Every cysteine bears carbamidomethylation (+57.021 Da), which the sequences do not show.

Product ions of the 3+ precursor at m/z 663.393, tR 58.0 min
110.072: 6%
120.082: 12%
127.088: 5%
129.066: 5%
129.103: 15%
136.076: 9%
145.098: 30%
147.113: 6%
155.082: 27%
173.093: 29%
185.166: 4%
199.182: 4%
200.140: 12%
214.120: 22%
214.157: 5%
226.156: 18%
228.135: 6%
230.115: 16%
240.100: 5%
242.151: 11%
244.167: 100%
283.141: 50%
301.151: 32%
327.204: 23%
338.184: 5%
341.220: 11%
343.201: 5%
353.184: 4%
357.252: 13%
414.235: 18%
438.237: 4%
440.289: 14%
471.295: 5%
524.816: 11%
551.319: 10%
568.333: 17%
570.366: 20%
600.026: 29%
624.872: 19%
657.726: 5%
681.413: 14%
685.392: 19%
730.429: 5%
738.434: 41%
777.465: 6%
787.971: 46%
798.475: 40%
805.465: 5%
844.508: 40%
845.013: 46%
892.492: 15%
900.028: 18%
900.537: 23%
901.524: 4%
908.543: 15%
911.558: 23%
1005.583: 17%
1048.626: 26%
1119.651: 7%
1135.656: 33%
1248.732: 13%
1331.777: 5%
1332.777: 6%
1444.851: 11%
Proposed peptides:
#1 ATQLVNILSHILDVNLPK (prob. 99%)
Mods: none
Monoisotopic mass: 1987.1466 Da
Protein: Beclin 1-associated autophagy-related key regulator (ATG14, Q6ZNE5)
Taxon: Homo sapiens
Observed mass: 1987.157 Da
Ions assigned:
110.072: 6% Imm-H
120.082: 12% n/a
127.088: 5% n/a
129.066: 5% n/a
129.103: 15% y1-H2O
136.076: 9% n/a
145.098: 30% a2
147.113: 6% y1
155.082: 27% b2-H2O
173.093: 29% b2
185.166: 4% n/a
199.182: 4% n/a
200.140: 12% int(NI-CO)
214.120: 22% int(VN)
214.157: 5% int(QL-CO)
226.156: 18% y2-H2O
228.135: 6% int(NI)
230.115: 16% int(TQ)
240.100: 5% n/a
242.151: 11% int(QL)
244.167: 100% y2
283.141: 50% b3-H2O
301.151: 32% b3
327.204: 23% int(LVN)
338.184: 5% int(LSH)
341.220: 11% int(QLV)
343.201: 5% y6++
353.184: 4% n/a
357.252: 13% y3
414.235: 18% b4
438.237: 4% n/a
440.289: 14% int(LVNI)
471.295: 5% y4
524.816: 11% y9++
551.319: 10% n/a
568.333: 17% y10++
570.366: 20% y5
600.026: 29% n/a
624.872: 19% y11++
657.726: 5% precursor-NH3+++
681.413: 14% y12++
685.392: 19% y6
730.429: 5% n/a
738.434: 41% y13++
777.465: 6% n/a
787.971: 46% y14++
798.475: 40% y7
805.465: 5% n/a
844.508: 40% y15++
845.013: 46% y15++ M+1
892.492: 15% n/a
900.028: 18% y16-NH3++
900.537: 23% y16-NH3++ M+1
901.524: 4% n/a
908.543: 15% y16++
911.558: 23% y8
1005.583: 17% n/a
1048.626: 26% y9
1119.651: 7% n/a
1135.656: 33% y10
1248.732: 13% y11
1331.777: 5% n/a
1332.777: 6% n/a
1444.851: 11% n/a

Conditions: Species sampled: Homo sapiens. For these spectra the fragmentation method was HCD.